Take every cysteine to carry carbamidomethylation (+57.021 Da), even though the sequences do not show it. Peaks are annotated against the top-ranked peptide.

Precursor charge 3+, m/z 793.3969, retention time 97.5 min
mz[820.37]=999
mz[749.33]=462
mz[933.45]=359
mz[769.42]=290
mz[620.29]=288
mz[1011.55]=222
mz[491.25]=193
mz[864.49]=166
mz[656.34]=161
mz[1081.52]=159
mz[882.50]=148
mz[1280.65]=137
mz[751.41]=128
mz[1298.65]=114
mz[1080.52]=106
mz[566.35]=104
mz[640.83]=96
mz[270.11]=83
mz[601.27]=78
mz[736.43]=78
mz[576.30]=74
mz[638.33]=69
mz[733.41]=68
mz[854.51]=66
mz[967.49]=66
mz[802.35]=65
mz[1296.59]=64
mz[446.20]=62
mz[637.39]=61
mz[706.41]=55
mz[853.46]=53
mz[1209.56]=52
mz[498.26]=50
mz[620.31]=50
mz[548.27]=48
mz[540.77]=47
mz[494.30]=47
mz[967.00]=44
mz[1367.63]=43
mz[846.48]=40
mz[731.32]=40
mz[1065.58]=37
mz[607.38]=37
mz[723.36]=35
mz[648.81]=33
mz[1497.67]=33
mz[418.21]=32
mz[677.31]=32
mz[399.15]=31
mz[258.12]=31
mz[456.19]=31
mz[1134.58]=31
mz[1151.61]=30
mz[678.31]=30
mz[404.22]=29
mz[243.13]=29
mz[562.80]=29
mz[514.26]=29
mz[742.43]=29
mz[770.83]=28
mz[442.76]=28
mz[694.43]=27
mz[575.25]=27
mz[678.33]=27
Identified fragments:
  404.22 y3
  491.25 y4
  620.29 y5
  749.33 y6
  820.37 y7
  933.45 y8
  1080.52 y9
  540.77 y9^2
  1209.56 y10
  1296.59 y11
  648.81 y11^2
  1367.63 y12
  967.00 y17^2
  258.12 b2
  446.20 b4
  656.34 b6
  769.42 b7
  882.50 b8
  1011.55 b9
  1298.65 b12
  731.32 y6-18
  802.35 y7-18
  638.33 b6-18
  751.41 b7-18
  864.49 b8-18
  1151.61 b11-18
  1280.65 b12-18
  418.21 a4
  854.51 a8
  243.13 int(LE)
  566.35 int(PLLLE)
  637.39 int(PLLLEA)
  967.49 y17^2+i
What it could be:
- WASTPLLLEASEFLAEESQEK	0.98
PTMs: none | Chemical formula: C107H164N24O37 | Calculated mass: 2377.1689 Da | Precursor mass error: -0.0 ppm | Bonds covered: 15 of 20 | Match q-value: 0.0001 | Neutral mass: 2377.169 Da | Residues the ladder does not order: W1-A2, S3-T4, P5-L6, Q19-K21

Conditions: The enzyme used for digestion was trypsin. Recorded on timsTOF Pro.